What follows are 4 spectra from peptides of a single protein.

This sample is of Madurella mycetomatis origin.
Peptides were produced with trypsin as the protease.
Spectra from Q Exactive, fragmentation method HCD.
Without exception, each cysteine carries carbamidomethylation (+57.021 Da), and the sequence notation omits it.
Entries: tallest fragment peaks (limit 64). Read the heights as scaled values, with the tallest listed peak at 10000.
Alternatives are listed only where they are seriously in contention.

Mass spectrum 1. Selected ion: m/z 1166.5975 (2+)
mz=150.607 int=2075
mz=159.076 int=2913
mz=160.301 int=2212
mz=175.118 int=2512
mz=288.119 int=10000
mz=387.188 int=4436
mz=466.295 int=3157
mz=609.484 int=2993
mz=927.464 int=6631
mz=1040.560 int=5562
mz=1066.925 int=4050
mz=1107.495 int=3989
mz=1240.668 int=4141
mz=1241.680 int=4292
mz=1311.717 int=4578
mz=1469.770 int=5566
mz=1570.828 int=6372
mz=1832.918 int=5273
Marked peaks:
- 175.118: y(1)
- 927.464: y(7)
- 1040.560: y(8)
- 1240.668: y(10)
- 1311.717: y(11)
- 1469.770: y(13)
- 1570.828: y(14)
- 1832.918: y(16)
- 159.076: b(2)
- 288.119: b(3)
- 387.188: b(4)
- 1241.680: y(10)+i
Candidate sequences:
* TGEVLFDTSAASLIFQSQYVR: secure

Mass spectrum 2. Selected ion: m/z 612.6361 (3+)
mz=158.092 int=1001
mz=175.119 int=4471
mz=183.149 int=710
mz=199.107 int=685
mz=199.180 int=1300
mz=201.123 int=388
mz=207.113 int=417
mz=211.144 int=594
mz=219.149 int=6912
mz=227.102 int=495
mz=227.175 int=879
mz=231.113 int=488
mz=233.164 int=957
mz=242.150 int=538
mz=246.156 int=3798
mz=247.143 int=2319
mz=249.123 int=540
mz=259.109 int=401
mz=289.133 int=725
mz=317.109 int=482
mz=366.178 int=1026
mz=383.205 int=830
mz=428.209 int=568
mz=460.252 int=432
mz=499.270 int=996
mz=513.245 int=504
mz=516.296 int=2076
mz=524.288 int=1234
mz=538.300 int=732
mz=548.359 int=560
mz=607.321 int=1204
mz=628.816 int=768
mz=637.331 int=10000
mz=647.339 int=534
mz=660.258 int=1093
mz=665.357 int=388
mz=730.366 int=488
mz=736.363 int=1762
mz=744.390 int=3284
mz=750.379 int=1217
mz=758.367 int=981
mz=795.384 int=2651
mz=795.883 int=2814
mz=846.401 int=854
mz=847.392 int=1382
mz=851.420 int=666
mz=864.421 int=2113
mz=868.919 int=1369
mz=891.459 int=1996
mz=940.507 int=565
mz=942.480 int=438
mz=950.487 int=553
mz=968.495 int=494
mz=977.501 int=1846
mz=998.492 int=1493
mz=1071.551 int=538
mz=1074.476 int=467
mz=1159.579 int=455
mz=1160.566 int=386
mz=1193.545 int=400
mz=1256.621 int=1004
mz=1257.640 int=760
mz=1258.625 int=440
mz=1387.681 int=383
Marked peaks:
- 175.119: y(1)
- 516.296: y(4)
- 647.339: y(5)
- 744.390: y(6)
- 891.459: y(7)
- 524.288: y(8)²⁺
- 637.331: y(10)²⁺
- 795.384: y(13)²⁺
- 868.919: y(14)²⁺
- 247.143: b(2)
- 158.092: y(1)-NH3
- 289.133: y(2)-NH3
- 499.270: y(4)-NH3
- 1159.579: y(9)-NH3
- 1256.621: y(10)-NH3
- 628.816: y(10)-NH3²⁺
- 219.149: a(2)
- 183.149: int PL-CO
- 199.107: int PE-CO
- 211.144: int PL
- 227.102: int PE
- 317.109: int SND
- 383.205: int PER
- 758.367: int PERFPM
- 795.883: y(13)²⁺+i
Candidate sequences:
* VFSNDPERFPMPLMR: secure

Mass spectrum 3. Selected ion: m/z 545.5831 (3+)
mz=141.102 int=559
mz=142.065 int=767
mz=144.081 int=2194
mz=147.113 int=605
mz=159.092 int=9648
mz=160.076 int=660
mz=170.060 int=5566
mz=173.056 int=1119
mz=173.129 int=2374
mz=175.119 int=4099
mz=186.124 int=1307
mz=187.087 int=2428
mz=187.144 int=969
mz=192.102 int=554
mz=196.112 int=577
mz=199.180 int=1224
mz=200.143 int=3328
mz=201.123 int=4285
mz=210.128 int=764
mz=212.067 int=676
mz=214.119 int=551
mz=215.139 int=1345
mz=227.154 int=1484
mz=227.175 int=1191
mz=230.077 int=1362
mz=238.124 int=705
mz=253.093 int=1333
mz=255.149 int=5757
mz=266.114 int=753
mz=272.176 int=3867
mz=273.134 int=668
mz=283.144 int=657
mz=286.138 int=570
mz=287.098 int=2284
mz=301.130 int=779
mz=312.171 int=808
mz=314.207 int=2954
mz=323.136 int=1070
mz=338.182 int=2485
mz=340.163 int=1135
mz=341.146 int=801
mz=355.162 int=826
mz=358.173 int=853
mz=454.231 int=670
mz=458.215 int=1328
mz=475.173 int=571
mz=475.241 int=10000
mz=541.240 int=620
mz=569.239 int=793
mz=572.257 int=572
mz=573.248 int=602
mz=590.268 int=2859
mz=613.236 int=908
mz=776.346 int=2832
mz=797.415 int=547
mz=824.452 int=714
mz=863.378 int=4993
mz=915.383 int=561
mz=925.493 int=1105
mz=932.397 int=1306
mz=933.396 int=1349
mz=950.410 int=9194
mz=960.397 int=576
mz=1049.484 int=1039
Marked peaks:
- 175.119: y(1)
- 338.182: y(2)
- 475.241: y(3)
- 238.124: y(3)²⁺
- 590.268: y(4)
- 776.346: y(5)
- 863.378: y(6)
- 950.410: y(7)
- 1049.484: y(8)
- 458.215: y(3)-NH3
- 572.257: y(4)-H2O
- 932.397: y(7)-H2O
- 569.239: b(5)-NH3
- 272.176: a(2)
- 173.056: int GD
- 186.124: int NV-CO
- 214.119: int NV
- 230.077: int DN
- 253.093: int DH
- 273.134: int HY-CO
- 286.138: int LGD
- 287.098: int GDN
- 301.130: int HY
- 159.092: immonium W
- 933.396: y(7)-H2O+i
Candidate sequences:
* WLGDNVSSWDHYR: secure

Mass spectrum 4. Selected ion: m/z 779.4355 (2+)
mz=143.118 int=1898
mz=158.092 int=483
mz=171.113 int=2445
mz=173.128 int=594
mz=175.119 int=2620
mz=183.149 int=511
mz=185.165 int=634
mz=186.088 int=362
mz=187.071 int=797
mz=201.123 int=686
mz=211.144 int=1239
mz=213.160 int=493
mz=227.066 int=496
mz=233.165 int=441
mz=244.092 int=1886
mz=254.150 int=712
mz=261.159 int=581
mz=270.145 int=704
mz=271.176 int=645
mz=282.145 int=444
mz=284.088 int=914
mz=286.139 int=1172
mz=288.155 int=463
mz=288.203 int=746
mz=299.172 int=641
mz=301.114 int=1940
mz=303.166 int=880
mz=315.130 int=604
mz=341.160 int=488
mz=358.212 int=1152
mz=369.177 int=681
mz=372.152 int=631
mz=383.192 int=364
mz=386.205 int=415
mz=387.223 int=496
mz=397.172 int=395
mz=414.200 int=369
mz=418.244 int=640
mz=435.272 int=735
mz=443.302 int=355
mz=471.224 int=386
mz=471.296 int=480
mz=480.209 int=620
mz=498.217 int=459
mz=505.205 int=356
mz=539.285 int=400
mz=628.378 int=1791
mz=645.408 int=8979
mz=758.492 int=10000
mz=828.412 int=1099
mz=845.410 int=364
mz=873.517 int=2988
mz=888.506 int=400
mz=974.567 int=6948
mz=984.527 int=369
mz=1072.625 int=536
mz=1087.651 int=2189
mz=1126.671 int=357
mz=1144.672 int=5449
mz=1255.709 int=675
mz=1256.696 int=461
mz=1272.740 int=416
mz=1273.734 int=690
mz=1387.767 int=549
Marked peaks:
- 175.119: y(1)
- 288.203: y(2)
- 435.272: y(3)
- 645.408: y(5)
- 758.492: y(6)
- 873.517: y(7)
- 974.567: y(8)
- 1087.651: y(9)
- 1144.672: y(10)
- 1272.740: y(11)
- 1387.767: y(12)
- 171.113: b(2)
- 286.139: b(3)
- 414.200: b(4)
- 471.224: b(5)
- 158.092: y(1)-NH3
- 271.176: y(2)-NH3
- 418.244: y(3)-NH3
- 628.378: y(5)-NH3
- 1126.671: y(10)-H2O
- 1255.709: y(11)-NH3
- 397.172: b(4)-NH3
- 143.118: a(2)
- 386.205: a(4)
- 183.149: int IP-CO
- 186.088: int QG
- 187.071: int AD
- 211.144: int IP
- 233.165: int LF-CO
- 244.092: int DQ
- 261.159: int LF
- 299.172: int QGL
- 301.114: int DQG
- 315.130: int ADQ
- 358.212: int PLF
- 372.152: int ADQG
- 471.296: int IPLF
Candidate sequences:
* VADQGLTDIPLFLR: secure

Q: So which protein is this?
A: Probable alpha/beta-glucosidase agdC (MMYC01_206961, A0A175VXC6).

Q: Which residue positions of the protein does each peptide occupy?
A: TGEVLFDTSAASLIFQSQYVR (131-151), VFSNDPERFPMPLMR (322-336), WLGDNVSSWDHYR (608-620), VADQGLTDIPLFLR (786-799).

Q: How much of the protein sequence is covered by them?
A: Sequence coverage is 7% (63 of 889 residues).